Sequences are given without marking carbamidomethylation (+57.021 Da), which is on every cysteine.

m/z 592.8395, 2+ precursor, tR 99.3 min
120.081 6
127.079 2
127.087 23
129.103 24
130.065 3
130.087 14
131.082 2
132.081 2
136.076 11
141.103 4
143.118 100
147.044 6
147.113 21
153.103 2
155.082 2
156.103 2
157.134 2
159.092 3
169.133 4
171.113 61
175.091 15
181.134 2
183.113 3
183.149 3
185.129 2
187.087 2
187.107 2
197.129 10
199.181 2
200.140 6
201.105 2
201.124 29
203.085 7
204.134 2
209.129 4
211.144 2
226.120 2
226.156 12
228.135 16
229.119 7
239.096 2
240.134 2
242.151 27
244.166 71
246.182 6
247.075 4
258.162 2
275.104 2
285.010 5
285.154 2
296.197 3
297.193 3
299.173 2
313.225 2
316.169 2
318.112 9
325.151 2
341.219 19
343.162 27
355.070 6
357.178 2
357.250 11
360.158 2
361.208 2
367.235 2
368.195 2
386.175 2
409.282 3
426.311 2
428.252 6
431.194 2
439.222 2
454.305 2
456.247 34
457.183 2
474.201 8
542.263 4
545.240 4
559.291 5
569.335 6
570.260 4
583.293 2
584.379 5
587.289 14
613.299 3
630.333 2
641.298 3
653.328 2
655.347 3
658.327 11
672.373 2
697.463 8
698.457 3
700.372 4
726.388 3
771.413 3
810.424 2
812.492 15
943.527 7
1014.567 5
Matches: {"GLAMDINLIPK": 0.99}
Modifications: none; Chemical formula: C53H93N13O15S; Precursor mass error: +0.8 ppm; Measured neutral mass: 1183.664 Da
Peak annotations: {"147.113": "y1", "244.166": "y2", "357.250": "y3", "584.379": "y5", "697.463": "y6", "812.492": "y7", "943.527": "y8", "1014.567": "y9", "171.113": "b2", "242.151": "b3", "129.103": "y1-H2O", "130.087": "y1-NH3", "226.156": "y2-H2O", "153.103": "b2-H2O", "583.293": "b6-H2O", "810.424": "b8-H2O", "143.118": "a2", "157.134": "LA-CO internal", "175.091": "AM-CO internal", "183.149": "IP-CO internal", "185.129": "LA internal", "200.140": "IN-CO internal", "201.124": "DI-CO internal", "203.085": "AM internal", "211.144": "IP internal", "228.135": "IN internal", "229.119": "DI internal", "247.075": "MD internal", "316.169": "LAM internal", "318.112": "AMD internal", "341.219": "INL internal", "343.162": "DIN internal", "360.158": "MDI internal", "431.194": "LAMD internal", "454.305": "INLI internal", "456.247": "DINL internal", "474.201": "MDIN internal"}

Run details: Recorded for this sample: organism: Clostridium kluyveri-dominated enrichment culture; material: cell pellet; medium: mineral medium. enzyme=trypsin. Measured on Q Exactive (HCD).